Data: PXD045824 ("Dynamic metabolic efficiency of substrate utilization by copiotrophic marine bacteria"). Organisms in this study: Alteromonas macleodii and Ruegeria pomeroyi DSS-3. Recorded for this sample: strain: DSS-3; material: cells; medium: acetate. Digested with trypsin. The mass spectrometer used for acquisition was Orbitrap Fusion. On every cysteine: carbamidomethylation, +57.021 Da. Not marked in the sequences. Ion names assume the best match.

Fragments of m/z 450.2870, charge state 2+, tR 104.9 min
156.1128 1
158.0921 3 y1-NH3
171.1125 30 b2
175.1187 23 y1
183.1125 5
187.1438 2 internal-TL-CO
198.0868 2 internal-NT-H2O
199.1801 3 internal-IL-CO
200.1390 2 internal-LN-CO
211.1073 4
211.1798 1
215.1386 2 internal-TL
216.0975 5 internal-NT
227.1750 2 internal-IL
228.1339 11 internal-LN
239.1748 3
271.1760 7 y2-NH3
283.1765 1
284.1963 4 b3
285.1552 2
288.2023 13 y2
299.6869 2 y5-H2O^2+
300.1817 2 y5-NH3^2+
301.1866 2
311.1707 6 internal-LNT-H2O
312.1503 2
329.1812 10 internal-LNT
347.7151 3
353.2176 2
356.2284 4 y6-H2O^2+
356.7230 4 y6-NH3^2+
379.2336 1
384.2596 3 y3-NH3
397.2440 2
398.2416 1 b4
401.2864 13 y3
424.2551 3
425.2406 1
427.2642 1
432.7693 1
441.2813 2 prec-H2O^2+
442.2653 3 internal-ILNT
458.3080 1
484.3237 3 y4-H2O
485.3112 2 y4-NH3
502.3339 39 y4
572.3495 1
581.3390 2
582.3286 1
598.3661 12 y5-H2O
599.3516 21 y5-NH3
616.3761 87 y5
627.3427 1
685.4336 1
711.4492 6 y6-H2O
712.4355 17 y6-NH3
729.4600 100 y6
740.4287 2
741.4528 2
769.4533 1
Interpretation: GILNTLLR (confidence 99%)
Molecular formula: C40H74N12O11
Backbone bonds with an ion: 6 of 7
Source protein: NADH dehydrogenase subunit, putative (SPO1006, Q5LUP7)
Location: 2-9
Organism: Ruegeria pomeroyi
Precursor neutral mass: 898.559 Da
Residues the ladder does not order: G1-I2